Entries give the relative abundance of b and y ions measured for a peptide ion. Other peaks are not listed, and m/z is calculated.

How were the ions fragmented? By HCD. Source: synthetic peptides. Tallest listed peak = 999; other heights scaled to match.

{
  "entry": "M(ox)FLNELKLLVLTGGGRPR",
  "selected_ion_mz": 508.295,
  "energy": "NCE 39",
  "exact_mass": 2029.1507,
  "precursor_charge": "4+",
  "x": [175.119,272.172,295.111,300.172,350.696,407.238,408.195,422.938,456.772,513.314,541.662,569.856,579.356,599.337,633.904,651.281,690.446,700.385,754.967,811.989,813.469,912.537,1025.621],
  "i": [170,140,90,110,360,619,100,50,769,939,50,999,70,230,509,80,250,519,100,170,190,90,50],
  "annotation": ["y_1","y_2","b_2","y_6^2+","y_7^2+","y_8^2+","b_3","y_12^3+","y_9^2+","y_10^2+","y_15^3+","y_11^2+","y_16^3+","y_6","y_12^2+","b_5","y_13^2+","y_7","y_14^2+","y_15^2+","y_8","y_9","y_10"]
}

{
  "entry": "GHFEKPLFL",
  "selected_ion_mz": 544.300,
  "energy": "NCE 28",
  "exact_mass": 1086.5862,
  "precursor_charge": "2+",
  "x": [132.102,195.088,279.170,342.156,348.677,405.219,471.199,478.753,489.307,515.790,599.294,617.402,696.346,746.445,809.430,893.513,956.499],
  "i": [60,999,310,220,20,140,130,350,300,130,80,90,20,100,170,430,50],
  "annotation": ["y_1","b_2","y_2","b_3","b_6^2+","b_7^2+","b_4","b_8^2+","y_4","y_8^2+","b_5","y_5","b_6","y_6","b_7","y_7","b_8"]
}

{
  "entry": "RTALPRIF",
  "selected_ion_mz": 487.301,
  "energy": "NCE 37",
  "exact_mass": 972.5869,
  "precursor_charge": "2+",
  "x": [166.086,258.156,279.170,329.193,348.219,404.761,435.271,442.277,532.324,539.330,645.408,716.445,817.493],
  "i": [390,30,180,110,969,110,20,999,400,120,160,519,739],
  "annotation": ["y_1","b_2","y_2","b_3","b_6^2+","b_7^2+","y_3","b_4","y_4","b_5","y_5","y_6","y_7"]
}

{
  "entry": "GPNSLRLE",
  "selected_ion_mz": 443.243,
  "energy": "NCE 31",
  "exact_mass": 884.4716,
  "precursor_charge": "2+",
  "x": [148.060,155.081,261.145,269.124,356.156,414.732,417.246,530.330,617.362,625.342,731.405],
  "i": [60,210,50,30,10,190,180,310,629,50,999],
  "annotation": ["y_1","b_2","y_2","b_3","b_4","y_7^2+","y_3","y_4","y_5","b_6","y_6"]
}

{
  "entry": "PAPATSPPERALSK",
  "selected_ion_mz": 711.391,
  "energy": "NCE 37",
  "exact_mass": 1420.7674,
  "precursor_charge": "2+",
  "x": [147.113,169.097,234.145,266.150,337.187,400.735,438.235,449.261,492.777,543.301,574.367,578.820,627.346,662.865,800.462,897.515,984.547,1085.595,1156.632,1253.685,1324.722],
  "i": [60,470,80,60,60,20,20,180,40,50,40,50,400,60,190,999,440,380,190,230,30],
  "annotation": ["y_1","b_2","y_2","b_3","b_4","y_7^2+","b_5","y_8^2+","y_9^2+","y_10^2+","y_5","y_11^2+","y_12^2+","y_13^2+","y_7","y_8","y_9","y_10","y_11","y_12","y_13"]
}